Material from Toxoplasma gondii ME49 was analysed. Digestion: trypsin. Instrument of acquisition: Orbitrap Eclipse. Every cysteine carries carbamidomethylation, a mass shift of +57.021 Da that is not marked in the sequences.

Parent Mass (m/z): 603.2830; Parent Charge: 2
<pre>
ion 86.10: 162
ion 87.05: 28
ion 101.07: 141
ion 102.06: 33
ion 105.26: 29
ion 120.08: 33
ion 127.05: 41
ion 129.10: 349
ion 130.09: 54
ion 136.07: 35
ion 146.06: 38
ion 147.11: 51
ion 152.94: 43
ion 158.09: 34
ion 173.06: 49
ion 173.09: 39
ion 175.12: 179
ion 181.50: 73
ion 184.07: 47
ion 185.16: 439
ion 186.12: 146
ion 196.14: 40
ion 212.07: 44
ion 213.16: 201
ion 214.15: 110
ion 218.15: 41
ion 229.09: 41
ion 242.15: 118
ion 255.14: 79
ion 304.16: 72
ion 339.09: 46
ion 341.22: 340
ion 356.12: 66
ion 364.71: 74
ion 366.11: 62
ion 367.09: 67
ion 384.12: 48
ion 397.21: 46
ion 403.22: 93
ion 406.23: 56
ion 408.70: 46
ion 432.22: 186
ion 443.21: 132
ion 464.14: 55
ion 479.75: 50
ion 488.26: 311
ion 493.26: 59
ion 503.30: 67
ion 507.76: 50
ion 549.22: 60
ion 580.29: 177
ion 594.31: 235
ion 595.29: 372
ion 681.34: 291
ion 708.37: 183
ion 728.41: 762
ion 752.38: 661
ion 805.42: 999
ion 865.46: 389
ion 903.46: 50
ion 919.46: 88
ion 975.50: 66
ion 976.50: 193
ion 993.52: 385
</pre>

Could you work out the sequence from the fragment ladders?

The neutral mass is 1204.551 Da for the 2+ precursor at m/z 603.2830.

With water plus a proton (19.018) as the starting point, the y ladder from the C-terminus reads:
y1 175.12: +156.10 = R
y2 304.16: +129.04 = E
y3 432.22: +128.06 = Q
y4 595.29: +163.07 = Y
y5 708.37: +113.08 = L/I
y6 805.42: +97.05 = P
y7 919.46: +114.04 = N
From the final y ion to the full peptide (MH+): 286.10 = an unassigned stretch

Combined: [286.10]NPLYQER. These steps give only the mass of each gap. Each L may be isoleucine.

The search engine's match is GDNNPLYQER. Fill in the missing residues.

GDN accounts for the 286.10 gap (calc. 286.091).
The whole peptide comes to 1204.547 Da, against 1204.551 measured.

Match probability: 99%
Peak annotations:
- 175.12: y1+ +R
- 304.16: y2+ +E
- 432.22: y3+ +Q
- 595.29: y4+ +Y
- 708.37: y5+ +L
- 805.42: y6+ +P
- 403.22: y6++
- 919.46: y7+ +N
- 173.06: b2+ +GD
- 158.09: y1-NH3+
- 384.12: b4-NH3+
- 86.10: imm(L/I)
- 87.05: imm(N)
- 101.07: imm(Q)
- 102.06: imm(E)
- 136.07: imm(Y)